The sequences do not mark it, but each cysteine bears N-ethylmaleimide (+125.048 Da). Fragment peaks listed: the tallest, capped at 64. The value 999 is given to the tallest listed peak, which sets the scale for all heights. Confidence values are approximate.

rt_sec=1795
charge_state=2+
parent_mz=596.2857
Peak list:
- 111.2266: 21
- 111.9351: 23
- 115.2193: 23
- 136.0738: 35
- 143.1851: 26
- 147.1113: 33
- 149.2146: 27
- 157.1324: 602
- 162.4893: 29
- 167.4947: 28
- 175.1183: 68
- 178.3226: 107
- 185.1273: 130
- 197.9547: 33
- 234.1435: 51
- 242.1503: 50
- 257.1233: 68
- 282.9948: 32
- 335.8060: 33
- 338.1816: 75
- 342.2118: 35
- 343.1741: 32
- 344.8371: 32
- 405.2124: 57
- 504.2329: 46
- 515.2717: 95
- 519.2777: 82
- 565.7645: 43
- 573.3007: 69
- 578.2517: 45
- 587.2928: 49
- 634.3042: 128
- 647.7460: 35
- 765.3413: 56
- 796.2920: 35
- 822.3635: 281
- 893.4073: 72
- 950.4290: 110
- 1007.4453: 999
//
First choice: AIGGAGMDGEVSK
Confidence in the match: 0.99
Competing matches: none close
Mods: none | Calculated mass: 1190.5601 Da | Explained intensity: 71% | Cleavages seen: 9 of 12 | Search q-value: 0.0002 | Residues the ladder does not order: A1-I2, G9-V11
Peak identities: 147.1113 y1+, 157.1324 a2+, 185.1273 b2+, 234.1435 y2+, 242.1503 b3+, 504.2329 y11++, 519.2777 y5+, 587.2928 prec-H2O++, 634.3042 y6+, 765.3413 y7+, 822.3635 y8+, 893.4073 y9+, 950.4290 y10+, 1007.4453 y11+

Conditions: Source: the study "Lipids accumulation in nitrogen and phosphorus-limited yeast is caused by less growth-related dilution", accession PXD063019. Species in the dataset: Yarrowia lipolytica and Rhodotorula toruloides. The sample: strain: IFO0880; material: cells; method: label-free data-dependent acquisition, Orbitrap Fusion Lumos. Peptides were produced with trypsin as the protease. Frag. method: HCD.